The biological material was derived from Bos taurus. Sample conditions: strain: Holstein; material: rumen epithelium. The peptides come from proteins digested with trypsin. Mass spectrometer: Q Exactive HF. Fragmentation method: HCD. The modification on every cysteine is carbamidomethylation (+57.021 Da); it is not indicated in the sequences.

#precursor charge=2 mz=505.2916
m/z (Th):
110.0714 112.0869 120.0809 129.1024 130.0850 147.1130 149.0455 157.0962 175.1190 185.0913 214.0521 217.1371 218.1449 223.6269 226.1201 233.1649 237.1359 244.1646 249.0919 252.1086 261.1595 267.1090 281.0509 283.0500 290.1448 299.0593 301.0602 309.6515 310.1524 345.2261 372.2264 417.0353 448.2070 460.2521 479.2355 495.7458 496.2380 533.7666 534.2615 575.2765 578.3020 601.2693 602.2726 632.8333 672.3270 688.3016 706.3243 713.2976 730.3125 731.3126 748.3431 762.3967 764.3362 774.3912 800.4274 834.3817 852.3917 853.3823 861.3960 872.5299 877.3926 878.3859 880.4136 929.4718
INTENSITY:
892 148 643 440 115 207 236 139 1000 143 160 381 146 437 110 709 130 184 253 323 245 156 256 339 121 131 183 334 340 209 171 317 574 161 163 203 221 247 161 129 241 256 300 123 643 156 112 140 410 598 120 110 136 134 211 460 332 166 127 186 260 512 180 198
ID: HNVQVLTAK, probability 70%; something unlisted, probability 30%
Annotated peaks: 110.0714 imm(H); 129.1024 y1-H2O; 130.0850 y1-NH3; 147.1130 y1; 252.1086 b2; 479.2355 b4; 578.3020 b5; 872.5299 y8